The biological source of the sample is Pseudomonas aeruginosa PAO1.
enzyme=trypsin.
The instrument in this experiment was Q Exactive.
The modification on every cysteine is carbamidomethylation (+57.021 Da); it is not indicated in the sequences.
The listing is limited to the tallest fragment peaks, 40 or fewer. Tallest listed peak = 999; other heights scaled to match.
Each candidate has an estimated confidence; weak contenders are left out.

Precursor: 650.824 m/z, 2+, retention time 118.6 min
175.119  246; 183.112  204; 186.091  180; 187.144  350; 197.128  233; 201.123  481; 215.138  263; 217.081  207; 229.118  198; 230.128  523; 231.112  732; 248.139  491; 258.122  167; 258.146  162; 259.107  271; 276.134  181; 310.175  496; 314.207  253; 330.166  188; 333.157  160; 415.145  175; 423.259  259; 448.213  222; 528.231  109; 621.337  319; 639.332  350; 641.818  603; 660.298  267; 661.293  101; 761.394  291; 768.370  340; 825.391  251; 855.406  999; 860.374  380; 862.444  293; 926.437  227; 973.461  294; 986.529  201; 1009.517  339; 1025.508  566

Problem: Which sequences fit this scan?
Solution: QFGLSESELYK
Assignment confidence: 0.99

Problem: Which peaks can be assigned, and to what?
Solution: {"855.406": "y7", "641.818": "prec-H2O++", "1025.508": "y9", "310.175": "y2", "248.139": "a2", "201.123": "LS internal", "860.374": "b8-H2O", "639.332": "y5", "768.370": "y6", "973.461": "b9-H2O", "259.107": "b2-NH3", "423.259": "y3", "217.081": "SE internal", "183.112": "LS-H2O internal", "330.166": "LSE internal", "276.134": "b2", "258.122": "b2-H2O", "258.146": "GLS internal", "333.157": "b3"}

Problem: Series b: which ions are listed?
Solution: b2 and b3.